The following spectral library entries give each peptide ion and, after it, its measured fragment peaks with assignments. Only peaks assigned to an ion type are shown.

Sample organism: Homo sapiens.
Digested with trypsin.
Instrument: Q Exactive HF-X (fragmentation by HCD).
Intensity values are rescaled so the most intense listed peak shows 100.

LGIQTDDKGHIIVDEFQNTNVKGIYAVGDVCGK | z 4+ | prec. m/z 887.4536
307.144 54 y3
406.212 32 y4
412.256 31 b4
533.267 87 b10 2+
578.261 58 y6
589.811 81 b11 2+
646.354 42 b12 2+
677.327 42 y7
748.365 44 y8
753.405 22 b14 2+
753.886 32 y15-NH3 2+
819.419 24 y16 2+
879.458 78 b24 3+
883.450 37 y17 2+
911.425 68 y9
957.480 53 b26 3+
973.821 24 y27 3+
1012.167 24 y28 3+
1012.496 52 b18 2+
1021.510 39 y19 2+
1045.859 38 y29 3+
1065.531 45 b10
1079.021 75 y20 2+
1081.539 100 y11
1088.536 30 y30 3+
1128.557 79 y21 2+
1145.249 24 y32 3+
1185.094 79 y22 2+
1209.619 45 y12
Reliability: secure

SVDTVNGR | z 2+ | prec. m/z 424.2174
60.045 4 a1
72.081 17 imm V
74.061 3 imm T
87.056 3 imm N
88.040 3 imm D
112.087 3 imm R-NH3
129.113 2 imm R
157.108 7 y1-H2O
159.113 100 a2
175.119 6 y1
187.108 21 b2
302.134 2 b3
329.156 2 y3-NH3
346.184 6 y3
445.254 6 y4
546.300 12 y5
643.319 5 y6-H2O
661.327 32 y6
Reliability: secure

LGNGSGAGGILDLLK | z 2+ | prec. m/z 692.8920
129.102 100 y1-H2O
130.087 27 y1-NH3
143.118 17 a2
147.113 58 y1
171.113 33 b2
228.134 13 internal GGI
242.186 13 y2-H2O
260.196 26 y2
285.155 16 b3
373.281 24 y3
488.306 27 y4
539.257 18 b7-H2O
601.395 29 y5
771.497 19 y7
828.518 89 y8
899.564 29 y9
956.582 79 y10
1043.616 31 y11
1100.626 37 y12
Reliability: secure

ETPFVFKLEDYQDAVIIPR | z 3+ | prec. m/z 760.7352
175.119 38 y1
203.102 20 a2
213.085 17 b2-H2O
272.172 51 y2
344.194 29 internal PFV
385.252 54 y3
447.260 26 y8-H2O 2+
457.207 16 b4-H2O
498.338 100 y4
597.408 57 y5
668.447 48 y6
783.475 75 y7
853.947 17 y14 2+
1189.614 19 y10
Reliability: secure